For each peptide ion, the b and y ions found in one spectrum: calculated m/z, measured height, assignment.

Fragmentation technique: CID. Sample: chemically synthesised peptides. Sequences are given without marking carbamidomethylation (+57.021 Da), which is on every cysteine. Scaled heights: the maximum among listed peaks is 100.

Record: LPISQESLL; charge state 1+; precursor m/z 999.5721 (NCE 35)
-----
324.228 2 (b3+)
411.260 4 (b4+)
461.261 2 (y4+)
539.319 17 (b5+)
589.319 9 (y5+)
668.361 60 (b6+)
676.351 13 (y6+)
755.393 56 (b7+)
789.435 3 (y7+)
868.477 100 (b8+)
886.488 22 (y8+)
-----

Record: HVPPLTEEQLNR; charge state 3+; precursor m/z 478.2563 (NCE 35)
-----
145.085 1 (y2++)
167.597 1 (b3++)
175.119 12 (y1+)
216.124 7 (b4++)
237.135 10 (b2+)
265.656 9 (y4++)
289.162 71 (y2+)
323.190 29 (b6++)
330.177 15 (y5++)
334.187 2 (b3+)
387.711 19 (b7++)
394.698 24 (y6++)
402.246 72 (y3+)
431.240 4 (b4+)
445.222 45 (y7++)
452.232 100 (b8++)
516.261 46 (b9++)
530.305 68 (y4+)
544.324 58 (b5+)
550.291 1 (y9++)
572.803 69 (b10++)
598.817 6 (y10++)
629.825 17 (b11++)
645.372 34 (b6+)
648.351 1 (y11++)
659.347 52 (y5+)
774.414 31 (b7+)
788.390 18 (y6+)
889.437 4 (y7+)
903.457 5 (b8+)
1031.516 5 (b9+)
-----

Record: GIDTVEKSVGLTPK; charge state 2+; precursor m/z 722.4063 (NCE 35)
-----
244.166 60 (y2+)
286.140 5 (b3+)
345.213 31 (y3+)
351.213 1 (y7++)
372.200 1 (b7++)
387.187 15 (b4+)
415.261 5 (y8++)
415.716 5 (b8++)
458.297 12 (y4+)
465.251 1 (b9++)
479.782 6 (y9++)
486.256 12 (b5+)
515.319 35 (y5+)
550.303 3 (b11++)
579.840 74 (y11++)
600.827 7 (b12++)
614.387 22 (y6+)
615.298 23 (b6+)
637.354 60 (y12++)
649.354 10 (b13++)
693.896 8 (y13++)
701.419 86 (y7+)
743.393 6 (b7+)
829.514 60 (y8+)
830.425 43 (b8+)
929.494 14 (b9+)
958.557 100 (y9+)
986.515 6 (b10+)
1057.625 24 (y10+)
1099.599 28 (b11+)
1158.673 5 (y11+)
1200.647 92 (b12+)
1273.700 9 (y12+)
1297.700 2 (b13+)
-----

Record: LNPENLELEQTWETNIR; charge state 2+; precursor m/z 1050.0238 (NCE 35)
-----
325.187 1 (b3+)
402.246 2 (y3+)
454.230 2 (b4+)
503.294 9 (y4+)
524.265 1 (y8++)
568.273 2 (b5+)
588.786 1 (y9++)
632.336 11 (y5+)
645.328 1 (y10++)
681.357 4 (b6+)
766.391 1 (y12++)
810.399 7 (b7+)
818.416 15 (y6+)
823.413 1 (y13++)
919.463 16 (y7+)
923.483 6 (b8+)
936.460 100 (y15++)
993.482 2 (y16++)
1052.526 1 (b9+)
1176.564 19 (y9+)
1180.584 5 (b10+)
1281.632 5 (b11+)
1289.648 14 (y10+)
1418.691 11 (y11+)
1467.711 4 (b12+)
1531.775 3 (y12+)
1596.754 4 (b13+)
1645.818 3 (y13+)
1697.802 2 (b14+)
1774.861 1 (y14+)
1811.845 1 (b15+)
1871.913 1 (y15+)
1924.929 2 (b16+)
-----